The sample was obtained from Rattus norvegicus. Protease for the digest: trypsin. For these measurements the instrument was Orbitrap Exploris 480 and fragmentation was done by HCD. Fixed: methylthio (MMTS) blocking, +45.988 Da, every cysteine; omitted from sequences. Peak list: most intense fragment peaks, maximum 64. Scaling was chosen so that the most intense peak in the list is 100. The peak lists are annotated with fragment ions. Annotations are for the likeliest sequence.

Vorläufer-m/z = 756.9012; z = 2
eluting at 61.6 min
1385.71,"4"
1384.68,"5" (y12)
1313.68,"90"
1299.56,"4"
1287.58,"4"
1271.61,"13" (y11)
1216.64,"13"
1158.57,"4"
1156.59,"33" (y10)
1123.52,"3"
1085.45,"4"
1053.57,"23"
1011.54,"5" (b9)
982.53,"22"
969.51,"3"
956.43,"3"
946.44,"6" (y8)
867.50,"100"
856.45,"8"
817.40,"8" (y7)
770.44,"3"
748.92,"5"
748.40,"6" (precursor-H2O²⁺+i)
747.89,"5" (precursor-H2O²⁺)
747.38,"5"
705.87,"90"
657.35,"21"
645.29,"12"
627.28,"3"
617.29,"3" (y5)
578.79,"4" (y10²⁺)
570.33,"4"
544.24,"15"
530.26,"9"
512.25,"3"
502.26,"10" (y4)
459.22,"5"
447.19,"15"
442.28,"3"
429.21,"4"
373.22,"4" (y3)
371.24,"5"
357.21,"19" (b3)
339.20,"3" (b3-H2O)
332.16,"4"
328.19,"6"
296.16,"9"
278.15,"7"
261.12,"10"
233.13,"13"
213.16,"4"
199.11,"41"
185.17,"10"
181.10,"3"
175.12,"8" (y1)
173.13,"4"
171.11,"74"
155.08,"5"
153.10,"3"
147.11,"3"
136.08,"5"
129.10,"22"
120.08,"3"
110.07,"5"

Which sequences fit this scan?
KLDPLESLDEPTR
Chance of being right: 0.99
Likely also present: TPPYADPSLQAPVR/2 at m/z 756.40, with b2 199.11, b3 296.16, y3 371.24, y4 442.28, b4 459.22, b5 530.26, y5 570.33, b6 645.29, y8 867.50, y9 982.53, y10 1053.57, y11 1216.64, y12 1313.68